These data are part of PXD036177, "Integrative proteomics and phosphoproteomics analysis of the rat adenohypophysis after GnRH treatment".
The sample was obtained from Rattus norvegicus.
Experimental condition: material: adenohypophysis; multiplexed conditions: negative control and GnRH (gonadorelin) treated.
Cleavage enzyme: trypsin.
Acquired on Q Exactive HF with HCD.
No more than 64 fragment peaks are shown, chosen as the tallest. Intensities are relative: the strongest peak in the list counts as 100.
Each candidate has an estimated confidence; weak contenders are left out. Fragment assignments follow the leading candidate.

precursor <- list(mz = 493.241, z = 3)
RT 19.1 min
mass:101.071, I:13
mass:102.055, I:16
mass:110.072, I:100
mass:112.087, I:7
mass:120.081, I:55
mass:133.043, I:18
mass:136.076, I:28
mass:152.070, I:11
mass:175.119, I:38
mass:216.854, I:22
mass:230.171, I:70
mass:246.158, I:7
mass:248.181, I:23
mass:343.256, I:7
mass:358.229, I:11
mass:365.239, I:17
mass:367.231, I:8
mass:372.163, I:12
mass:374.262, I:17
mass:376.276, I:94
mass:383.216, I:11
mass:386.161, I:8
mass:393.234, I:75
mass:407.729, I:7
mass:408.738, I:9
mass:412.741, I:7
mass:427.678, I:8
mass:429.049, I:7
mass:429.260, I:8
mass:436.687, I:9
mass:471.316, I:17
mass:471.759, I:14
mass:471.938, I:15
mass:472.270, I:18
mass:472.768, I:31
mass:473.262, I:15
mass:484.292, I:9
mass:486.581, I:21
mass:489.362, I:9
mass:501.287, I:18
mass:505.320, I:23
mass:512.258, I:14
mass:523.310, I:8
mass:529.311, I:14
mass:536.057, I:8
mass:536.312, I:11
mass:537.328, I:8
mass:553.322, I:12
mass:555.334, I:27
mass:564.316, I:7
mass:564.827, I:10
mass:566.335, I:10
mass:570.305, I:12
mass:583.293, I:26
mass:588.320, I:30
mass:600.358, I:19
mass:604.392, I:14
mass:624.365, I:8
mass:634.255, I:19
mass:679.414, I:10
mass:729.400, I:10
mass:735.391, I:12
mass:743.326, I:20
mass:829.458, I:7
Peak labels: y(1) +R = 175.119; y(2) +A = 246.158; y(3) +H = 383.216; y(4) +E = 512.258; y(5) +A = 583.293; y(6) +C[+57.0215] = 743.326; y(6)(2+) = 372.163; b(3) +[+229.1629]-DGV = 501.287; b(4) +S = 588.320; b(5) +F = 735.391; b(4)-H2O = 570.305; imm. E = 102.055; imm. H = 110.072; imm. R-NH3 = 112.087; imm. F = 120.081; imm. C(cam) = 133.043; intact tag = 230.171
Top hit: [+229.1629]-DGVSFC[+57.0215]AEHAR - very high, 99%
Calculated mass: 1476.6983 Da; Matched intensity: 38%; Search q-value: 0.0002; Source protein: KAT8 regulatory NSL complex subunit 2 (Kansl2, Q6AY70); Position in protein: 83-93; Organism: Rattus norvegicus; Precursor neutral mass: 1476.701 Da; Stretches of unproven order: D1-V3